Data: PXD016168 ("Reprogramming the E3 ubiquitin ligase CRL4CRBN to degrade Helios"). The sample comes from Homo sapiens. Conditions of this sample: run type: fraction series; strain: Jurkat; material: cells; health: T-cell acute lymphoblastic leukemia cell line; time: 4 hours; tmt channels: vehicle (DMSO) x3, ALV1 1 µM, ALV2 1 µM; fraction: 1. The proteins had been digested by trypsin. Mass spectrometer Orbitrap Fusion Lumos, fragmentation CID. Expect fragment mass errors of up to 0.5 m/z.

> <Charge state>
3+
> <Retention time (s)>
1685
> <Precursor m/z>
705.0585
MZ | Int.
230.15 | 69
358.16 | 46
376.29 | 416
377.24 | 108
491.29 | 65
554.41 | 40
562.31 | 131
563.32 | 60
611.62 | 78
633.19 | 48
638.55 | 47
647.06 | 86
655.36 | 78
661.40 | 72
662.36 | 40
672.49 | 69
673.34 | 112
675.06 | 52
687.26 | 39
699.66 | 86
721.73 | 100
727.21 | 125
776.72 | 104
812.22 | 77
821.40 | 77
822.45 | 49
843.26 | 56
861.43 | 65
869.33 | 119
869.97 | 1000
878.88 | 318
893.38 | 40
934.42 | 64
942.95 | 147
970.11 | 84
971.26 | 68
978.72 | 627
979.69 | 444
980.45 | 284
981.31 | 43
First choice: [TMT6plex]-QASRPPIQNAC[Carbamidomethyl]VADK[TMT6plex] (99%)
Modified residues: a TMT 6/10/11-plex tag on the N-terminus, carbamidomethylation on C11 and a TMT 6/10/11-plex tag on K15
Calculated mass: 2112.1516 Da
Precursor error: +1.0 ppm
Matched intensity: 42%
From protein: Ribosomal RNA processing protein 36 homolog (RRP36, Q96EU6)
Protein's organism: Homo sapiens
Observed mass: 2112.154 Da
Fragment ions: 376.29 y1 | 878.88 y14²⁺ | 562.31 y3 | 727.21 b11²⁺ | 869.33 b14²⁺ or y14-H2O²⁺ | 673.34 y10²⁺ | 377.24 y1 M+1 | 776.72 b12²⁺ | 721.73 y11²⁺ | 647.06 b10²⁺ | 655.36 b4-NH3 | 611.62 b9²⁺ | 821.40 y5 | 812.22 b13²⁺ | 661.40 y4 | 672.49 b4 | 491.29 y2 | 563.32 y3 M+1 | 822.45 y5 M+1 | 358.16 b1 | 554.41 b8²⁺ | 662.36 y4 M+1